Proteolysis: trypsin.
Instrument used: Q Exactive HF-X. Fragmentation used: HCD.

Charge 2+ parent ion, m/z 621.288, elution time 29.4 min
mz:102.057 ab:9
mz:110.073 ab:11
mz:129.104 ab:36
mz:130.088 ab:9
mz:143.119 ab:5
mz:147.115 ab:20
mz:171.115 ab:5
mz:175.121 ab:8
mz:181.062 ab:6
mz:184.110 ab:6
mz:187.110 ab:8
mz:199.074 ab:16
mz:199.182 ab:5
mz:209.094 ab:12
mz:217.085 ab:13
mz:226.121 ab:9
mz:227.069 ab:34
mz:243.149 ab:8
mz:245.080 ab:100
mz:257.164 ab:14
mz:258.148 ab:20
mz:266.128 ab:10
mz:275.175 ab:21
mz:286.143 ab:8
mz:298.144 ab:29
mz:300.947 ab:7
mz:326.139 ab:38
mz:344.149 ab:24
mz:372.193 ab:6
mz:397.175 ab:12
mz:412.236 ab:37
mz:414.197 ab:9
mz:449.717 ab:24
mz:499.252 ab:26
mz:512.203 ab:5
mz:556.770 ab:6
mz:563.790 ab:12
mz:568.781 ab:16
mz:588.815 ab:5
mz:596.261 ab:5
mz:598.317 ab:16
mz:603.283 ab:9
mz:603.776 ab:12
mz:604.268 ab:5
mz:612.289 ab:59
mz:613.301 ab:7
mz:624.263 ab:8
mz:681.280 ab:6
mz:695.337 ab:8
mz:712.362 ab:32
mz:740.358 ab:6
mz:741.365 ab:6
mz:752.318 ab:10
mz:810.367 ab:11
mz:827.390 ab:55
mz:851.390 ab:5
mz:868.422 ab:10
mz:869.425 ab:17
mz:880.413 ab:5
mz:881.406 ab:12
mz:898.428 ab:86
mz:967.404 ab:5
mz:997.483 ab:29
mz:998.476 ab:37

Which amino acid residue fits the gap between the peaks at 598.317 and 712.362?
A residue mass of 114.043, that of asparagine (N), matches the observed gap of 114.045.

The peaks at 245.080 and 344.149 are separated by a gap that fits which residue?
Gap: 99.069 | Match: valine (V) | Residue mass: 99.068

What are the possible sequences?
EDVADNWHQK (0.99)

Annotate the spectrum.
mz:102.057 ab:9 a1
mz:110.073 ab:11 imm. H
mz:129.104 ab:36 y1-H2O
mz:130.088 ab:9 y1-NH3
mz:143.119 ab:5 int. VA-CO
mz:147.115 ab:20 y1
mz:171.115 ab:5 int. VA
mz:175.121 ab:8 ?
mz:181.062 ab:6 ?
mz:184.110 ab:6 ?
mz:187.110 ab:8 ?
mz:199.074 ab:16 ?
mz:199.182 ab:5 ?
mz:209.094 ab:12 ?
mz:217.085 ab:13 a2
mz:226.121 ab:9 ?
mz:227.069 ab:34 b2-H2O
mz:243.149 ab:8 ?
mz:245.080 ab:100 b2
mz:257.164 ab:14 y2-H2O
mz:258.148 ab:20 y2-NH3
mz:266.128 ab:10 int. HQ
mz:275.175 ab:21 y2
mz:286.143 ab:8 int. DVA
mz:298.144 ab:29 ?
mz:300.947 ab:7 ?
mz:326.139 ab:38 b3-H2O
mz:344.149 ab:24 b3
mz:372.193 ab:6 ?
mz:397.175 ab:12 b4-H2O
mz:412.236 ab:37 y3
mz:414.197 ab:9 y6++
mz:449.717 ab:24 y7++
mz:499.252 ab:26 y8++
mz:512.203 ab:5 b5-H2O
mz:556.770 ab:6 y9++
mz:563.790 ab:12 ?
mz:568.781 ab:16 ?
mz:588.815 ab:5 ?
mz:596.261 ab:5 ?
mz:598.317 ab:16 y4
mz:603.283 ab:9 ?
mz:603.776 ab:12 ?
mz:604.268 ab:5 ?
mz:612.289 ab:59 parent-H2O++
mz:613.301 ab:7 ?
mz:624.263 ab:8 ?
mz:681.280 ab:6 ?
mz:695.337 ab:8 y5-NH3
mz:712.362 ab:32 y5
mz:740.358 ab:6 ?
mz:741.365 ab:6 ?
mz:752.318 ab:10 ?
mz:810.367 ab:11 y6-NH3
mz:827.390 ab:55 y6
mz:851.390 ab:5 ?
mz:868.422 ab:10 ?
mz:869.425 ab:17 ?
mz:880.413 ab:5 y7-H2O
mz:881.406 ab:12 y7-NH3
mz:898.428 ab:86 y7
mz:967.404 ab:5 b8
mz:997.483 ab:29 ?
mz:998.476 ab:37 ?

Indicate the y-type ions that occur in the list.
y1, y2, y3, y4, y5, y6, y7, y8 and y9.

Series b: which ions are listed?
b2, b3 and b8.

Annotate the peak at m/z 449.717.
You are looking at y7++ at m/z 449.717, which corresponds to the last 7 residues (ADNWHQK), charge 2+.